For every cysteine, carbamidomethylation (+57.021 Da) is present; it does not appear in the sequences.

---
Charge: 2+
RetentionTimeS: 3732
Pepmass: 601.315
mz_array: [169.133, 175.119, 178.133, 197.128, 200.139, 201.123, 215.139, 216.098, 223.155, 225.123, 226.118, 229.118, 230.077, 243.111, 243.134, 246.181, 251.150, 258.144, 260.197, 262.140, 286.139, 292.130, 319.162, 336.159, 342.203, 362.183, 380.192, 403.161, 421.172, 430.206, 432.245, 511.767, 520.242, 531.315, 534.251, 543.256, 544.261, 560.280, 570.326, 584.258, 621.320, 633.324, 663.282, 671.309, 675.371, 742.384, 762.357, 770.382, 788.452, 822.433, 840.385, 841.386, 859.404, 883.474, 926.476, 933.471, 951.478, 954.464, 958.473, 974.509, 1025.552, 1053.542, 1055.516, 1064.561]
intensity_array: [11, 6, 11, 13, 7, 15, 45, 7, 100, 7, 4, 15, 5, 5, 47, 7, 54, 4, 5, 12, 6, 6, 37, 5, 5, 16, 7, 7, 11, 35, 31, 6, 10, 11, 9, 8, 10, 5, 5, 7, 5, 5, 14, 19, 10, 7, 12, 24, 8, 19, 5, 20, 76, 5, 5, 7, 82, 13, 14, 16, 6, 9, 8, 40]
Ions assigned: 262.14 -> y_2, 319.16 -> y_3, 432.25 -> y_4, 531.32 -> y_5, 822.43 -> y_7, 951.48 -> y_8, 1064.56 -> y_9, 251.15 -> b_2, 380.19 -> b_3, 543.26 -> b_4, 671.31 -> b_5, 336.16 -> b_5++, 770.38 -> b_6, 883.47 -> b_7, 1055.52 -> b_9, 933.47 -> y_8-H2O, 362.18 -> b_3-H2O, 223.16 -> a_2, 742.38 -> a_6, 215.14 -> int(IE-CO), 225.12 -> int(IE-H2O), 243.13 -> int(IE), 286.14 -> int(LGD), 292.13 -> int(YQ), 403.16 -> int(EYQ-H2O), 421.17 -> int(EYQ), 520.24 -> int(EYQV)
Ranked matches:
  HIEYQVLGDK	confident, 99%
Mods: none
Calculated mass: 1200.6139 Da
Bonds covered: 9 of 9
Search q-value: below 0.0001
Organism: Aquifex aeolicus
Residues whose order the peaks leave open: none

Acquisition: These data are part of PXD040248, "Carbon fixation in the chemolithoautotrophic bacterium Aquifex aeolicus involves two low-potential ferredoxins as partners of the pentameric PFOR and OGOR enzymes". Source organism: Aquifex aeolicus. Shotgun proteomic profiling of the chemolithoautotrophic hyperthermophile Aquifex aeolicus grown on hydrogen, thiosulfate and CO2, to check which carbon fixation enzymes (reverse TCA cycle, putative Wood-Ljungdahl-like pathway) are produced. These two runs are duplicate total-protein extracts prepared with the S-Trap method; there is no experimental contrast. Sample details: strain: VF5; material: cells; medium: SME mineral medium with thiosulfate under H2/CO2; time: late exponential phase; extract: total protein extract (5% SDS), S-Trap digestion. Proteolytic enzyme: trypsin. The fragmentation method was HCD, and the measurements were made on Q Exactive.